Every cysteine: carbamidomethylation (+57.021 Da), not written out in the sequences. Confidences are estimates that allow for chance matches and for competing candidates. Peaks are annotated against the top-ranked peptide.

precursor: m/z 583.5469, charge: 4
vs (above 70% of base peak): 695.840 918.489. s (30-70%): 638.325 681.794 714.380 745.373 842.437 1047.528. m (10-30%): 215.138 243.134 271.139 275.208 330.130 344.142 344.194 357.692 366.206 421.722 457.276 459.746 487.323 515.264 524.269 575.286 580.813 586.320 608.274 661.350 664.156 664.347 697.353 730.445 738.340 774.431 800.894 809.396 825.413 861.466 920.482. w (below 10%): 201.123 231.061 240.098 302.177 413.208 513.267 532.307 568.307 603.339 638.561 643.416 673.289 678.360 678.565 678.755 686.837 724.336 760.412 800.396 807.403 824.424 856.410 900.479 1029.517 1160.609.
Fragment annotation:
275.208  y2
532.307  y4
661.350  y5
774.431  y6
861.466  y7
918.489  y8
459.746  y8++
1047.528  y9
524.269  y9++
1160.609  y10
580.813  y10++
638.325  y11++
695.840  y12++
745.373  y13++
809.396  y14++
344.194  b2
457.276  b3
586.320  b4
714.380  b5
357.692  b5++
842.437  b6
421.722  b6++
900.479  y8-H2O
1029.517  y9-H2O
515.264  y9-H2O++
686.837  y12-H2O++
800.396  y14-H2O++
800.894  y14-NH3++
568.307  b4-H2O
697.353  b5-NH3
824.424  b6-H2O
825.413  b6-NH3
413.208  b6-NH3++
201.123  SL internal
215.138  LE-CO internal
231.061  DD internal
243.134  LE internal
330.130  VDD internal
344.142  DDL internal
Candidate: TK[GG]LEQQVDDLEGSLEQEKK [confident]
Precursor mass error: -0.7 ppm; Explained intensity: 73%; Cleavages seen: 15 of 18; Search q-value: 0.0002; Measured neutral mass: 2330.158 Da; Order not shown by the fragments: T1-K2, Q16-E17

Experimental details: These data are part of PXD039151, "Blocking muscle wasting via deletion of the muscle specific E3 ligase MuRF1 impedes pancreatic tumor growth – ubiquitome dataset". The biological source of the sample is Mus musculus. Sample conditions: material: tibialis anterior muscle (pooled); extract: diGly (K-ε-GG) ubiquitin remnant peptide enrichment. For digestion, trypsin was used. Acquisition: HCD on Orbitrap Fusion Lumos.